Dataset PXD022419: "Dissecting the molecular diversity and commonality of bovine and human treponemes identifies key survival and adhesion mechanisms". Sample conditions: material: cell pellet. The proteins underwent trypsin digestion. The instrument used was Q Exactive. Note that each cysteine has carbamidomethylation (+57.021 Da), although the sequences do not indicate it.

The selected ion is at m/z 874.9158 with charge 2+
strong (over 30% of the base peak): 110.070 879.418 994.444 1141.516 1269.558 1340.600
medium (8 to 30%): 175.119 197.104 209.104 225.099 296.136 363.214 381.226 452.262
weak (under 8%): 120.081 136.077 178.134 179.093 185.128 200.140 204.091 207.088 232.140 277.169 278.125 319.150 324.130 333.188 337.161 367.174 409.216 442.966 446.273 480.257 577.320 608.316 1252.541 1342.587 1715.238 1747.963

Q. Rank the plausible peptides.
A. IASHAQFN(deam)GMNMLTGR
Conf.: almost certain

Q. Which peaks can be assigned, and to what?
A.
  110.070 imm. H
  120.081 imm. F
  175.119 y1
  185.128 b2
  197.104 int(SH-CO)
  207.088 int(SH-H2O)
  209.104 int(HA)
  225.099 int(SH)
  232.140 y2
  278.125 int(ASH-H2O)
  296.136 int(ASH)
  333.188 y3
  337.161 int(HAQ)
  367.174 int(ASHA)
  381.226 a4
  409.216 b4
  446.273 y4
  452.262 a5
  480.257 b5
  577.320 y5
  608.316 b6
  879.418 y8
  994.444 y9
  1141.516 y10
  1252.541 y11-NH3
  1269.558 y11
  1340.600 y12

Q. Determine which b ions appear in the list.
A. b2, b4, b5 and b6.